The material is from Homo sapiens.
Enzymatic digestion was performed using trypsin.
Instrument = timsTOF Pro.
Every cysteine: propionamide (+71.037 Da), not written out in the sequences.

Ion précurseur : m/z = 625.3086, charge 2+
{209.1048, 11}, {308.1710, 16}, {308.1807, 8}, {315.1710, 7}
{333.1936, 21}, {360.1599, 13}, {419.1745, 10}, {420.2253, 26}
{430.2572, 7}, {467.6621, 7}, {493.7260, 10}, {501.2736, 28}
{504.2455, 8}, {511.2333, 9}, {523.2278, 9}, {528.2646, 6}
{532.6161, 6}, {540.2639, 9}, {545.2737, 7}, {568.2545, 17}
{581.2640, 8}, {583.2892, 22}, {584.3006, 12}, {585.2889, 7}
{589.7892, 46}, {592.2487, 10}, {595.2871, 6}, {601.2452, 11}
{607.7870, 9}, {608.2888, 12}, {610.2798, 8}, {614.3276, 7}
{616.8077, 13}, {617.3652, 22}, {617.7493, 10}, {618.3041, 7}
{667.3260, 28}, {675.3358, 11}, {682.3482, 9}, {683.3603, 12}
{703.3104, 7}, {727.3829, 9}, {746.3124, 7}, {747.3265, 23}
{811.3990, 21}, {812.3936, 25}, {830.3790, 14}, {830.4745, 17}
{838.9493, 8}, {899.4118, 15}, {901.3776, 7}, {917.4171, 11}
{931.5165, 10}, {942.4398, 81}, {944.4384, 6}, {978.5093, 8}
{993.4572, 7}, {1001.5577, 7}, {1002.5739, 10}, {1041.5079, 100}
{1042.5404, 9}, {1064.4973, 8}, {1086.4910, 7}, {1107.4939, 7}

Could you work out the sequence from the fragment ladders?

At charge 2+, a precursor m/z of 625.3086 gives a neutral mass of 1248.603 Da.

Take water plus a proton (19.018) as the start and read the y series from the C-terminus:
y2 333.1936: +314.1758 = a gap consistent with K + W
y3 420.2253: +87.0317 = S
y4 583.2892: +163.0639 = Y
y5 682.3482: +99.0590 = V
y6 811.3990: +129.0508 = E
y7 942.4398: +131.0408 = M
y8 1041.5079: +99.0681 = V
From the end of the y ladder to the whole peptide (MH+): 208.10 = a gap consistent with A + H

b series (read from the N-terminus; start 1.007, a proton):
b2 209.1048: +208.0975 = a gap consistent with A + H
b3 308.1710: +99.0662 = V
b5 568.2545: +260.0835 = a gap consistent with E + M
b6 667.3260: +99.0715 = V
b7 830.3790: +163.0530 = Y
b8 917.4171: +87.0381 = S
Last b ion to MH+ minus water: 314.18 = a gap consistent with K + W

Sequence with mass gaps: <gap 208.0975>VMEVYS<gap 314.1758>.

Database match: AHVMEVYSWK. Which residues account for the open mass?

208.0975 Da is AH, whose residues add up to 208.096.
314.1758 Da is WK, whose residues add up to 314.174.
Peptide mass: 1248.596 Da (calculated).

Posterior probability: 0.99
Peak identities: 333.1936 [y2 +WK]; 420.2253 [y3 +S]; 583.2892 [y4 +Y]; 682.3482 [y5 +V]; 811.3990 [y6 +E]; 942.4398 [y7 +M]; 1041.5079 [y8 +V]; 589.7892 [y9(2+) +H]; 209.1048 [b2 +AH]; 308.1710 [b3 +V]; 568.2545 [b5 +ME]; 667.3260 [b6 +V]; 830.3790 [b7 +Y]; 917.4171 [b8 +S]; 581.2640 [y9-17(2+)]; 899.4118 [b8-18]; 540.2639 [a5]; 360.1599 [int(VME)]